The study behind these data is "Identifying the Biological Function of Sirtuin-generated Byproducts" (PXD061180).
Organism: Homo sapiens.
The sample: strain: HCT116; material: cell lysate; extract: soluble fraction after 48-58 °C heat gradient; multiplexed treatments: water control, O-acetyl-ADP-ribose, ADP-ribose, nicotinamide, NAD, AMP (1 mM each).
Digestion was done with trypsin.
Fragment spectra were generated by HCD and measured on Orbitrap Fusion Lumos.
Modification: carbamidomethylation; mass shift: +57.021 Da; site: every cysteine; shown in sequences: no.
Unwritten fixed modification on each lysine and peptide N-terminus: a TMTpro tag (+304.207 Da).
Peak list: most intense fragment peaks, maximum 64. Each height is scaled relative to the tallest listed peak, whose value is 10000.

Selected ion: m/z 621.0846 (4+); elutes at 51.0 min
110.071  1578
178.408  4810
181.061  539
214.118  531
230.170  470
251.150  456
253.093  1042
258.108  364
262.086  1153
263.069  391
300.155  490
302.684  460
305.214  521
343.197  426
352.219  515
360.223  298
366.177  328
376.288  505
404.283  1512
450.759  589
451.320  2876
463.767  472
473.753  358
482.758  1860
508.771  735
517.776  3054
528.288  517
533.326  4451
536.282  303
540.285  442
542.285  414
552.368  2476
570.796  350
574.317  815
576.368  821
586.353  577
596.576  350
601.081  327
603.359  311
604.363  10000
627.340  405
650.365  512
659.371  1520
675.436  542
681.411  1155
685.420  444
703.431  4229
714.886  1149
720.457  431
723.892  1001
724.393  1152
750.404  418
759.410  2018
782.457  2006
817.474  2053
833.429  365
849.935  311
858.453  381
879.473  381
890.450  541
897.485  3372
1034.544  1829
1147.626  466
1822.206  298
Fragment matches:
ion	m/z
y1 +K	451.320
y2 +T	552.368
y3 +E	681.411
y4 +T	782.457
y5 +D	897.485
y6 +H	1034.544
y6++	517.776
y7 +I	1147.626
y7++	574.317
y9++ +GI	659.371
y10++ +E	723.892
y11++ +A	759.410
b1 +V	404.283
b2 +E	533.326
b3 +A	604.363
b4 +V	703.431
b5 +N	817.474
y5-H2O	879.473
y6-H2O++	508.771
y9-H2O++	650.365
y10-H2O++	714.886
y11-H2O++	750.404
b3-H2O	586.353
b4-H2O	685.420
a1	376.288
a3	576.368
a4	675.436
int. VN	214.118
int. IH	251.150
int. HD	253.093
int. AEG	258.108
int. NM[+15.9949]	262.086
int. EAV	300.155
int. IHD	366.177
imm. H	110.071
cleaved tag	305.214
y10++ isotope	724.393
Best hit: VEAVNM[+15.9949]AEGIIHDTETK, 0.99
Molecular formula: C94[13C]14H179N23[15N]4O36S; Monoisotopic mass: 2480.3078 Da; Mass error: +0.6 ppm; Matched intensity: 78%; Bond coverage: 15 of 16; Protein: Stress-70 protein, mitochondrial (HSPA9, P38646); Neutral mass: 2480.309 Da; Residues the ladder does not order: G9-I10